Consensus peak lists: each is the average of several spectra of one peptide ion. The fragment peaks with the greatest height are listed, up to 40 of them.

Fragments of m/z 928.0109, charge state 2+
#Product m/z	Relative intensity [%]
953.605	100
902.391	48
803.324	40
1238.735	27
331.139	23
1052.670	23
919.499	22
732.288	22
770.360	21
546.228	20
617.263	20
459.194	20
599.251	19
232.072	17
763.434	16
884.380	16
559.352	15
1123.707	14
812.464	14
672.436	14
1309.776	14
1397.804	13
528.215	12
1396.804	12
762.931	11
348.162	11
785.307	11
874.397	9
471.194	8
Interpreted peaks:
y4: 559.352
y5 +L: 672.436
y8 +PAL: 953.605
y9 +V: 1052.670
y10 +A: 1123.707
y11 +D: 1238.735
y12 +A: 1309.776
y13 +S: 1396.804
y14^2+ +Q: 762.931
y15^2+ +V: 812.464
b2 +AC[Carbamidomethyl]: 232.072
b3 +V: 331.139
b4 +Q: 459.194
b5 +S: 546.228
b6 +A: 617.263
b7 +D: 732.288
b8 +A: 803.324
b9 +V: 902.391
b5-18: 528.215
b6-18: 599.251
b8-18: 785.307
b9-18: 884.380
a9: 874.397
y14^2+ iso1: 763.434
y13 iso1: 1397.804
ID: AC[Carbamidomethyl]VQSADAVPALLWLLK (99%)
Mods: carbamidomethylation on C2
Chemical formula: C85H139N21O23S
Calculated monoisotopic mass: 1854.0073 Da
Bond coverage: 10 of 16
Order taken from the database: A1-C2, P10-L12, W14-K17

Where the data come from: The origin of the sample is Zea mays. For these spectra the fragmentation method was CID.